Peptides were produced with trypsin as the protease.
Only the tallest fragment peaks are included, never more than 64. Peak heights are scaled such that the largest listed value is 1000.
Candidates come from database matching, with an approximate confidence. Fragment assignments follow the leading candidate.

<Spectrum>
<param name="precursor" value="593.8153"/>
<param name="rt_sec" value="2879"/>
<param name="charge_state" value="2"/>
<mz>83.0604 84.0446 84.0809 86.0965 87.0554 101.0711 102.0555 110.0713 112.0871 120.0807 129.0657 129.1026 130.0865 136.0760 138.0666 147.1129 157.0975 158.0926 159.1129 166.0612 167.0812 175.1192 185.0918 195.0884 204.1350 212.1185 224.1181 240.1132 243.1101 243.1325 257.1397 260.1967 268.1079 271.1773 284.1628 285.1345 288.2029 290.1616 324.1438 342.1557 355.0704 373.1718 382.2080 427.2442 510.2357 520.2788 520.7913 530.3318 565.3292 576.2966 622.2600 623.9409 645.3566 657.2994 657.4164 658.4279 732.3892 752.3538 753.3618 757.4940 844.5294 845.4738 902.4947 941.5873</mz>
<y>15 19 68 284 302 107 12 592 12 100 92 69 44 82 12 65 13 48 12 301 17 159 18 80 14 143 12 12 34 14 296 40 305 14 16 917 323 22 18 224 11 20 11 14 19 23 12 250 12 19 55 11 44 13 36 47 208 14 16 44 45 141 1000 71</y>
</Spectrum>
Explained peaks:
y1 +R 175.12
y2 +L 288.20
y4 +IE 530.33
y5 +D 645.36
y6 +S 732.39
y7 +L 845.47
y8 +G 902.49
y9++ +H 520.28
b2 +FH 285.13
b3 +G 342.16
b6 +LSD 657.30
y1-NH3 158.09
y2-NH3 271.18
b3-H2O 324.14
a2 257.14
HG internal 195.09
IE internal 243.13
GLSD internal 373.17
imm. E-H2O 84.04
imm. L/I 86.10
imm. E 102.06
imm. H 110.07
imm. R-NH3 112.09
imm. F 120.08
Matches:
* FHGLSDIELR [very high, 99%]
PTMs: none | Chemical formula: C53H83N15O16 | Precursor mass error: +1.5 ppm | Cleavages seen: 8 of 9 | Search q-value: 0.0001 | Protein match: Lysine--tRNA ligase (lysS, P56126) | Protein's organism: Helicobacter pylori | Measured neutral mass: 1185.616 Da